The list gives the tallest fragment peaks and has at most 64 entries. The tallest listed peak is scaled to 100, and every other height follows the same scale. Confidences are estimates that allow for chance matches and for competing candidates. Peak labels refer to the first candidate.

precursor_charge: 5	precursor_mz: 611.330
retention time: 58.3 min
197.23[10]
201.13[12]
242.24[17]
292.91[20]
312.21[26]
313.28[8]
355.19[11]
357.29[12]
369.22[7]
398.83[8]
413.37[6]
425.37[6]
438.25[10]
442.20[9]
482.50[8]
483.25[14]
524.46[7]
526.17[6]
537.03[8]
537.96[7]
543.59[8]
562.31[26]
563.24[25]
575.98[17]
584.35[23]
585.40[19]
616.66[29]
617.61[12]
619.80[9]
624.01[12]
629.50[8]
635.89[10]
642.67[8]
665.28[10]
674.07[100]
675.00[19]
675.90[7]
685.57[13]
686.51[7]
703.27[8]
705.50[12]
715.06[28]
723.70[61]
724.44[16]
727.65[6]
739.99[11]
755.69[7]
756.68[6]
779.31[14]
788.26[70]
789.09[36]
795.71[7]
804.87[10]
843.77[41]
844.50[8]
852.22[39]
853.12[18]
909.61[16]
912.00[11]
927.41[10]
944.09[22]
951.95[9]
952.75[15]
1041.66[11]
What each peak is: 584.35 = y5; 292.91 = y5^2; 674.07 = y11^2; 723.70 = y12^2; 788.26 = y13^2; 852.22 = y14^2; 951.95 = y16^2; 197.23 = b2; 312.21 = b3; 482.50 = b5; 398.83 = b7^2; 442.20 = b8^2; 575.98 = b11^2; 739.99 = b14^2; 804.87 = b15^2; 357.29 = y3-NH3; 703.27 = b19^3 or y6-H2O
Top hit: PVDLGKWSGPLSLQEVDERPQHPLQVK
Confidence: very high
Other contenders: n/a
From protein: Phosphatidylethanolamine-binding protein 1 (PEBP1, A0A8D1IYQ4)
Residues: 2-28
Observed mass: 3051.614 Da

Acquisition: The sample was sourced from Sus scrofa domesticus. The digestion used trypsin. Instrument: LTQ Orbitrap Velos; fragmentation: CID. Fragment tolerance: 0.5 m/z.